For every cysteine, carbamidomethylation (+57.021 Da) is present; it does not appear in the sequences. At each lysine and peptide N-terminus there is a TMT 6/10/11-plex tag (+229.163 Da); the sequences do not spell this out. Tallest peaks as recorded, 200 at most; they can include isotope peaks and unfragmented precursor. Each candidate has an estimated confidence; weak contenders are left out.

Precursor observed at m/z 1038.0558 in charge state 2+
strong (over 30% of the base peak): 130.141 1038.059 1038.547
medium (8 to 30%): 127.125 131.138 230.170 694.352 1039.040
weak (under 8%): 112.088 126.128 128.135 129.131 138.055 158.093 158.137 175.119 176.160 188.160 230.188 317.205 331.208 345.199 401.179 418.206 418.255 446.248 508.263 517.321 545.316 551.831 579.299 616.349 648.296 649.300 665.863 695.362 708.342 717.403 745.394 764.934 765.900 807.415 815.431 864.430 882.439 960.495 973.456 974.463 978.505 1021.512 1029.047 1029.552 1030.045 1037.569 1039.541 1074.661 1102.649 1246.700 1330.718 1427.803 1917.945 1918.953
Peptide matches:
1. SEVAEKPVETENER	99%
Formula: C82[13C]8H149N21[15N]2O32 | Theoretical neutral mass: 2074.0948 Da | Precursor error: +1.1 ppm | Matched intensity: 55% | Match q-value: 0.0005 | Protein: Inter-alpha-trypsin inhibitor heavy chain 4 (ITIH4, A0ABI7XZM6) | Location: 656-669 | Organism: Felis catus | Order not shown by the fragments: P7-E9, N12-E13
What each peak is: immonium R-NH3 112.088; reporter 126.128; reporter 127.125; reporter 128.135; reporter 129.131; reporter 130.141; reporter 131.138; y(1)-NH3 158.093; y(1) 175.119; intact tag 230.170; b(1) 317.205; y(3)-NH3 401.179; y(3) 418.206; a(2) 418.255; b(2) 446.248; a(3) 517.321; b(3) 545.316; b(4) 616.349; y(5) 648.296; y(5) 13C 649.300; y(9)++ 665.863; a(5) 717.403; b(5) 745.394; b(10)++ 764.934; y(11)++ 765.900; y(12)++ 815.431; y(8) 973.456; y(8) 13C 974.463; p-H2O++ 1029.047; p-NH3++ 1029.552; p++ 1038.059; a(6) 1074.661; b(6) 1102.649; y(9) 1330.718; b(9) 1427.803

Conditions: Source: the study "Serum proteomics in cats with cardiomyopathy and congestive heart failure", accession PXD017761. Sample from Felis catus. The sample: material: serum. Protease: trypsin. Measured on Q Exactive.